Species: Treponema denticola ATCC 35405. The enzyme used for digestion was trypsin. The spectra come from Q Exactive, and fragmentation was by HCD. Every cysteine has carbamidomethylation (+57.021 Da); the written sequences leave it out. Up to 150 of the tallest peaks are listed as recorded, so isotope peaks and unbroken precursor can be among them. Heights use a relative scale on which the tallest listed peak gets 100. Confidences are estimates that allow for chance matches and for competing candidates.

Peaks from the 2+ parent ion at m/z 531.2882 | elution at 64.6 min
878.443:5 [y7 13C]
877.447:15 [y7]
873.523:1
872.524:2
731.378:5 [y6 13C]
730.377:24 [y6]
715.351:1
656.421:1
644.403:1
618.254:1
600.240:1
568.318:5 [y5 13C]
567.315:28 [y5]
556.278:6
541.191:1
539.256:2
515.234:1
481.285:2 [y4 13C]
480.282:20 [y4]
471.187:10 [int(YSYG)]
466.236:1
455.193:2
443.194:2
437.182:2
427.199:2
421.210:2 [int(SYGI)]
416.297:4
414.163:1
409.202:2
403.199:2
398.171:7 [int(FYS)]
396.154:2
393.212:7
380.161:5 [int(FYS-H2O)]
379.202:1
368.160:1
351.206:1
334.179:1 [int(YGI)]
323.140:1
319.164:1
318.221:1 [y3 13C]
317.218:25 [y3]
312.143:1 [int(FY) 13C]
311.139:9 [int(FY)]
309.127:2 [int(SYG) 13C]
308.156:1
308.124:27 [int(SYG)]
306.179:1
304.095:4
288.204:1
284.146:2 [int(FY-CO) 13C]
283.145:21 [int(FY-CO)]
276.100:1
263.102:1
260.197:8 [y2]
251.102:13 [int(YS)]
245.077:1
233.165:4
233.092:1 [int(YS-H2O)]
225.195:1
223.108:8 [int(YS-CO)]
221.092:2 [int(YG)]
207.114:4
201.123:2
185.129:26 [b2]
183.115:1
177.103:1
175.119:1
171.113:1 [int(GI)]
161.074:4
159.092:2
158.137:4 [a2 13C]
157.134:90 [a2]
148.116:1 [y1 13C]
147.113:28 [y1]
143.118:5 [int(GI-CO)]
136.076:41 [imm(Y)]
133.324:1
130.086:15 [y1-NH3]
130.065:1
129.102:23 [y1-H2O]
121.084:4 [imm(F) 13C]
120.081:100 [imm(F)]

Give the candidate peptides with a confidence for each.
  ALFYSYGIK	almost certain

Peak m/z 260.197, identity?
Ion: y2. m/z: 260.197. Corresponds to the last 2 residues (IK), charge 1+.

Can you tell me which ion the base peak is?
Ion imm(F) is the peak at m/z 120.081: the immonium ion of phenylalanine.

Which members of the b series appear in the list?
b2.

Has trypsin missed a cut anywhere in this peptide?
No.